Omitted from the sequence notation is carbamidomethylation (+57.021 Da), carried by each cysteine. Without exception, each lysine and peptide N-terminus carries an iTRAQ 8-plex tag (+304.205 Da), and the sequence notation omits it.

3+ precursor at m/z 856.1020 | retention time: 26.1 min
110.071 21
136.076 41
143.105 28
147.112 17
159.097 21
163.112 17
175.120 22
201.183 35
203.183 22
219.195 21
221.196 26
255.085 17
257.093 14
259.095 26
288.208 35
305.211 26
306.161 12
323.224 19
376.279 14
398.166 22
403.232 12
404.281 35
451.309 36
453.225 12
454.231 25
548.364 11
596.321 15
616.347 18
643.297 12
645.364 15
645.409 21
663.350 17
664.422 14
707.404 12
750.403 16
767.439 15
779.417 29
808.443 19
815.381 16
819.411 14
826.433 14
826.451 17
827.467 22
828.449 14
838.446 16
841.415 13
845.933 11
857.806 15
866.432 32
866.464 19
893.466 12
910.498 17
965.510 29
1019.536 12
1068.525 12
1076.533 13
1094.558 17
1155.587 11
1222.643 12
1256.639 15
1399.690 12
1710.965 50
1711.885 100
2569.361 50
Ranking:
  VTASYPDGQSYQVSYNVDLR (prob. 99%)
Modifications: only the fixed ones; Monoisotopic mass: 2565.2654 Da; Intensity explained: 29%; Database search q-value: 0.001; Observed mass: 2565.284 Da; Peptide ends: one end was not made by the enzyme; Order not shown by the fragments: T2-Y5, P6-S10, Y11-Q12, N16-V17
Peaks accounted for:
* 136.076 = immonium Y
* 404.281 = b1
* 288.208 = y2
* 866.432 = y7
* 965.510 = y8
* 779.417 = y6
* 305.211 = tag ion
* 398.166 = internal-PDGQ
* 175.120 = y1
* 808.443 = b5-H2O
* 616.347 = y5
* 826.451 = b5
* 1256.639 = y10
* 376.279 = a1
* 1076.533 = y9-NH3
* 403.232 = y3
* 548.364 = a3

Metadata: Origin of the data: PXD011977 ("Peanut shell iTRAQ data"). Sampled organism(s): Arachis hypogaea. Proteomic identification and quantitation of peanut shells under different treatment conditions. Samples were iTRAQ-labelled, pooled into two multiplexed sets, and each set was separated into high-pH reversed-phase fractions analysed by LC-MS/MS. Sample details: run type: fraction series; material: shell; extract: high-pH reversed-phase peptide fraction; itraq channels: mixed treatment conditions. Enzyme: trypsin. The data come from TripleTOF 5600.